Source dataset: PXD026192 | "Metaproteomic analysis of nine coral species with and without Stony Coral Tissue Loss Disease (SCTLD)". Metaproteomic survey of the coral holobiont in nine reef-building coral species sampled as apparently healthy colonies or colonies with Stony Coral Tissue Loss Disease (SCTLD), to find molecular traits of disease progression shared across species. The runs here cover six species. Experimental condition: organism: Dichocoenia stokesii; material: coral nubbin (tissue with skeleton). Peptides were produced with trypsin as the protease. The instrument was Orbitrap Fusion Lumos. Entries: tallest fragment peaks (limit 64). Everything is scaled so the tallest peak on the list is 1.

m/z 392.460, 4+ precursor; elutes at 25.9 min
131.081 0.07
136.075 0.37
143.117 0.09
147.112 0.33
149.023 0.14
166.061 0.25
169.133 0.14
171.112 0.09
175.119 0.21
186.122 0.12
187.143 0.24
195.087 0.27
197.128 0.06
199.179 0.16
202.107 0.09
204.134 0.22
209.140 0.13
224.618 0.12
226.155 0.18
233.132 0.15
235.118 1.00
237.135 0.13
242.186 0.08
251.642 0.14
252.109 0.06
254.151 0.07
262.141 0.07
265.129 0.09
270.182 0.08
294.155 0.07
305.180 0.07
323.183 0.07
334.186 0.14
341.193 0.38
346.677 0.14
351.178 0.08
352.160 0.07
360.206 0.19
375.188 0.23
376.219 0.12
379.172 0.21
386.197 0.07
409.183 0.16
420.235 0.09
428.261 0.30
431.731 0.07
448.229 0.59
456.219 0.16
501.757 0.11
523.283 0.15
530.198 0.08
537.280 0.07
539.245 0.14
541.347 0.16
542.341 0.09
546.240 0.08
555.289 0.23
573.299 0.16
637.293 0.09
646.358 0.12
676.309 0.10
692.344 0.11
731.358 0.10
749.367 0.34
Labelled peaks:
* 147.112 = y1
* 204.134 = y2
* 341.193 = y3
* 456.219 = y4
* 555.289 = y5
* 692.344 = y6
* 346.677 = y6^2
* 749.367 = y7
* 375.188 = y7^2
* 431.731 = y8^2
* 235.118 = b2
* 334.186 = b3
* 448.229 = b4
* 224.618 = b4^2
* 186.122 = y2-H2O
* 323.183 = y3-H2O
* 537.280 = y5-H2O
* 731.358 = y7-H2O
* 501.757 = y10-H2O^2
* 420.235 = a4
* 143.117 = int IG-CO
* 171.112 = int IG
* 195.087 = int GH
* 209.140 = int HV-CO
* 237.135 = int HV
* 294.155 = int GHV
* 351.178 = int HVN
* 352.160 = int HVD
* 409.183 = int GHVD
Assignment: PHVNVGTIGHVDHGK (high, 90%)
PTMs: none | Formula: C68H107N23O20 | Calculated monoisotopic mass: 1565.8063 Da | Matched intensity: 55% | Bonds covered: 11 of 14 | Measured neutral mass: 1565.811 Da | Order not shown by the fragments: P1-H2, V5-T7